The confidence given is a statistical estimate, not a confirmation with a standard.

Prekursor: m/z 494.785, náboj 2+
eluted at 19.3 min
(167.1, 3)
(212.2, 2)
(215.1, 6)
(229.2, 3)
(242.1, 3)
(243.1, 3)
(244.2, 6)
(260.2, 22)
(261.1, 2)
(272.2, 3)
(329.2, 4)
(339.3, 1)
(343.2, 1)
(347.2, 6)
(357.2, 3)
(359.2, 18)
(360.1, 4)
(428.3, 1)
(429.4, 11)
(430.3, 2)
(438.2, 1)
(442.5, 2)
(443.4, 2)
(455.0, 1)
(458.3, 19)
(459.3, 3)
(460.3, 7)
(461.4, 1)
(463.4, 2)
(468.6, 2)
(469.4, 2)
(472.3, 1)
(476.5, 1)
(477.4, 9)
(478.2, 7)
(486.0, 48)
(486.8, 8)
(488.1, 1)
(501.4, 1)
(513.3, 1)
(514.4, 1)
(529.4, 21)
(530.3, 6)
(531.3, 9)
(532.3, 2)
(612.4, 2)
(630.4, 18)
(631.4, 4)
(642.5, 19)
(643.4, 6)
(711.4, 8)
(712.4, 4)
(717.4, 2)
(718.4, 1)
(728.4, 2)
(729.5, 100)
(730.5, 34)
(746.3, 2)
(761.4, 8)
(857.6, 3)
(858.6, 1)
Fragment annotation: 242.1 = b2-H2O | 260.2 = b2 | 272.2 = y2 | 329.2 = b3-H2O | 347.2 = b3 | 359.2 = y3 | 360.1 = y3 M+1 | 429.4 = y8++ | 458.3 = y4 | 459.3 = y4 M+1 | 460.3 = b4 | 461.4 = b4 M+1 | 486.0 = p-H2O++ | 529.4 = y5 | 530.3 = y5 M+1 | 531.3 = b5 | 532.3 = b5 M+1 | 630.4 = b6 | 631.4 = b6 M+1 | 642.5 = y6 | 643.4 = y6 M+1 | 711.4 = y7-H2O | 717.4 = b7 | 718.4 = b7 M+1 | 729.5 = y7 | 730.5 = y7 M+1 | 857.6 = y8 | 858.6 = y8 M+1
Best match: MKSLAVSPR
Confidence: 0.99
Modifications: none
Explained intensity: 81%
Cleavages seen: 7 of 8

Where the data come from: Sample conditions: run type: standard; material: synthetic tryptic peptide pool. Fragmentation: CID; instrument: Orbitrap Fusion ETD. Fragments were measured at unit resolution, so match them within 0.5 m/z. Sample: chemically synthesised peptides.